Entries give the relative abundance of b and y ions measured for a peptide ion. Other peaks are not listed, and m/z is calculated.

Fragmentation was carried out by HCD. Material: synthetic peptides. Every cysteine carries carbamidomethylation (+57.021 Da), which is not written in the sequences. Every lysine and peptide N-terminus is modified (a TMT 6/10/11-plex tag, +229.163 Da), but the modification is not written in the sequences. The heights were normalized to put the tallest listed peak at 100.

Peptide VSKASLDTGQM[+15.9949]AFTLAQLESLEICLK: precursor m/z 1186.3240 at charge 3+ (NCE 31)
329.239 -- 4 = b_1, 376.276 -- 24 = y_1
416.271 -- 1 = b_2, 489.360 -- 16 = y_2
522.845 -- 3 = b_6 2+, 580.358 -- 34 = b_7 2+
630.882 -- 5 = b_8 2+, 649.390 -- 58 = y_3
659.393 -- 3 = b_9 2+, 723.422 -- 25 = b_10 2+
731.413 -- 2 = y_10 2+, 762.474 -- 48 = y_4
773.529 -- 2 = b_3, 796.940 -- 38 = b_11 2+
823.473 -- 2 = y_12 2+, 832.458 -- 68 = b_12 2+
844.566 -- 5 = b_4, 873.997 -- 27 = y_13 2+
891.517 -- 70 = y_5, 905.992 -- 82 = b_13 2+
931.598 -- 4 = b_5, 947.531 -- 59 = y_14 2+
956.516 -- 100 = b_14 2+, 1004.601 -- 48 = y_6
1013.058 -- 57 = b_15 2+, 1044.682 -- 7 = b_6
1048.577 -- 87 = b_16 2+, 1056.568 -- 5 = y_16 2+
1091.633 -- 71 = y_7, 1112.606 -- 79 = b_17 2+
1159.709 -- 29 = b_7, 1169.148 -- 33 = b_18 2+
1220.676 -- 84 = y_8, 1233.669 -- 38 = b_19 2+
1260.756 -- 7 = b_8, 1277.185 -- 14 = b_20 2+
1317.778 -- 5 = b_9, 1333.760 -- 62 = y_9
1398.249 -- 16 = b_22 2+, 1445.836 -- 16 = b_10
1454.791 -- 9 = b_23 2+, 1461.818 -- 46 = y_10
1532.856 -- 52 = y_11, 1534.806 -- 3 = b_24 2+
1591.348 -- 3 = b_25 2+, 1592.872 -- 4 = b_11
1645.940 -- 17 = y_12, 1663.909 -- 6 = b_12
1746.987 -- 18 = y_13, 1810.977 -- 5 = b_13
1894.056 -- 4 = y_14

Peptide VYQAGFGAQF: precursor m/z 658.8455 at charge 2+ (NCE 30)
166.086 -- 14 = y_1, 294.145 -- 21 = y_2
329.239 -- 10 = b_1, 365.182 -- 2 = y_3
422.203 -- 2 = y_4, 492.302 -- 10 = b_2
620.361 -- 31 = b_3, 691.398 -- 34 = b_4
748.419 -- 100 = b_5, 895.488 -- 41 = b_6
952.509 -- 56 = b_7, 1023.546 -- 52 = b_8
1151.605 -- 5 = b_9

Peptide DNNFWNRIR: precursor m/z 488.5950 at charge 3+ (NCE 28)
175.119 -- 80 = y_1, 345.197 -- 40 = b_1
459.240 -- 20 = b_2, 560.294 -- 80 = y_8 2+
573.283 -- 100 = b_3, 588.791 -- 100 = b_7 2+
645.333 -- 60 = b_8 2+, 720.351 -- 40 = b_4

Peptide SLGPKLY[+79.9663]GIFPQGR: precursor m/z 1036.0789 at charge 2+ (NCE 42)
175.119 -- 41 = y_1, 232.140 -- 25 = y_2
317.202 -- 97 = b_1, 360.199 -- 7 = y_3
430.286 -- 44 = b_2, 457.252 -- 100 = y_4
487.308 -- 38 = b_3, 584.361 -- 2 = b_4
604.320 -- 32 = y_5, 649.370 -- 3 = b_7 2+
677.880 -- 10 = b_8 2+, 717.404 -- 7 = y_6
734.422 -- 7 = b_9 2+, 774.426 -- 16 = y_7
792.929 -- 4 = y_11 2+, 807.957 -- 3 = b_10 2+
821.439 -- 3 = y_12 2+, 877.981 -- 2 = y_13 2+
941.618 -- 16 = b_5, 1017.455 -- 5 = y_8
1054.703 -- 7 = b_6, 1130.539 -- 6 = y_9
1297.732 -- 2 = b_7, 1354.754 -- 2 = b_8